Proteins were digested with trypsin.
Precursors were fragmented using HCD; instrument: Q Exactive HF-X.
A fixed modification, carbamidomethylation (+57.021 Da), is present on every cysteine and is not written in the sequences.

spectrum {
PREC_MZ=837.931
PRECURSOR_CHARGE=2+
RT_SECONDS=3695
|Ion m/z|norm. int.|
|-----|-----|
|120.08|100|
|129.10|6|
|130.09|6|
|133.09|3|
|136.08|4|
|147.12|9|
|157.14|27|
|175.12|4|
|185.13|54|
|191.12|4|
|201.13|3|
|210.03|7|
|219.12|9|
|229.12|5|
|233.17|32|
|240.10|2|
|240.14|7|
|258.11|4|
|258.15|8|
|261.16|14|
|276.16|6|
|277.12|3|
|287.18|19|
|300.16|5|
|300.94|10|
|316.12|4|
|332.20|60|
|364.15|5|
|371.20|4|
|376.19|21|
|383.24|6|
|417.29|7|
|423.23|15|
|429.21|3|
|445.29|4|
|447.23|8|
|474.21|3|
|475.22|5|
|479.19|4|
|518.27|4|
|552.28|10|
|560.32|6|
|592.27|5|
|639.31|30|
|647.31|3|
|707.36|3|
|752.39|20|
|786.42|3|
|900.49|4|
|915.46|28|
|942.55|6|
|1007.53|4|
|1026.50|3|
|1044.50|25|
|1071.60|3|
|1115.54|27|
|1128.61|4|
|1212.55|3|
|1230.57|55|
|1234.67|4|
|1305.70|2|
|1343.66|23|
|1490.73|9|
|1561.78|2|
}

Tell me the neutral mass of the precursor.
1673.847 Da, which is the difference m/z − 1.00728 multiplied by 2.

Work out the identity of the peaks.
y1 +K at 147.12; y2 +E at 276.16; y3 +F at 423.23; y4 +E at 552.28; y5 +S at 639.31; y6 +L at 752.39; y7 +Y at 915.46; y8 +E at 1044.50; y9 +A at 1115.54; y10 +D at 1230.57; y11 +L at 1343.66; y12 +F at 1490.73; y13 +A at 1561.78; b2 +LA at 185.13; b3 +F at 332.20; b4 +L at 445.29; b5 +D at 560.32; y1-H2O at 129.10; y1-NH3 at 130.09; y2-H2O at 258.15; y8-H2O at 1026.50; y10-H2O at 1212.55; a2 at 157.14; a4 at 417.29; internal AF-CO at 191.12; internal LS at 201.13; internal AF at 219.12; internal LD at 229.12; internal FL-CO at 233.17; internal FL at 261.16; internal EF at 277.12; internal LDA at 300.16; internal DAE at 316.12; internal AEY at 364.15; internal FLD at 376.19; internal AFLD at 447.23; internal DAEY at 479.19; imm F at 120.08; imm Y at 136.08

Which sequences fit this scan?
1. LAFLDAEYLSEFEK	99%

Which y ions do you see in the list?
y1, y2, y3, y4, y5, y6, y7, y8, y9, y10, y11, y12 and y13.

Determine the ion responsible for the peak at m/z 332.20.
The peak at m/z 332.20 is the ion b3, which here means the first 3 residues (LAF), charge 1+.

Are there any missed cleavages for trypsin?
No site was missed.